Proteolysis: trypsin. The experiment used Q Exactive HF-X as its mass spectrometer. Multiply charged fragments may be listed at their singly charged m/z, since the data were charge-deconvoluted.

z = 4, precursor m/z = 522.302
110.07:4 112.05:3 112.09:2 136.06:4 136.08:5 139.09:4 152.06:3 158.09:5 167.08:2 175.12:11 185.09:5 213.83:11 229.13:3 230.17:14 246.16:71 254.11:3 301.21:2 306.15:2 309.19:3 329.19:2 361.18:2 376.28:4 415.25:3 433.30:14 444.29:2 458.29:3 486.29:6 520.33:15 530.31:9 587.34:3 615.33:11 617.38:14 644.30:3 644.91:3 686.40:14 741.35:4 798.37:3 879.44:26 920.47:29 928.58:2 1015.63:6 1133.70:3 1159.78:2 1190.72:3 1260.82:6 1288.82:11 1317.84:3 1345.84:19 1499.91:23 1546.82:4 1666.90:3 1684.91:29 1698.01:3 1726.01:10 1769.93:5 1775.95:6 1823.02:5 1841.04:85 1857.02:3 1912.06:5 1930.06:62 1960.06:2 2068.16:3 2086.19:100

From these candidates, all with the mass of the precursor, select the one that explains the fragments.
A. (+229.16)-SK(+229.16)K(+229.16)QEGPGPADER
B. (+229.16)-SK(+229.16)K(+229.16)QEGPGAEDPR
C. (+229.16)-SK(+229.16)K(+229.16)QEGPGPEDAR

C, sequence (+229.16)-SK(+229.16)K(+229.16)QEGPGPEDAR. Count the b and y ions that match: 10 for A, 10 for B and 13 for C.

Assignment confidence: secure
Peak annotations:
175.12	y1
246.16	y2
361.18	y3
644.30	y6
741.35	y7
798.37	y8
1159.78	b4
1288.82	b5
644.91	b5++
1345.84	b6
1499.91	b8
1726.01	b10
1841.04	b11
158.09	y1-NH3
229.13	y2-NH3
1823.02	b11-H2O
1260.82	a5
1317.84	a6
1698.01	a10
2086.19	parent
112.09	imm(R-NH3)
230.17	whole tag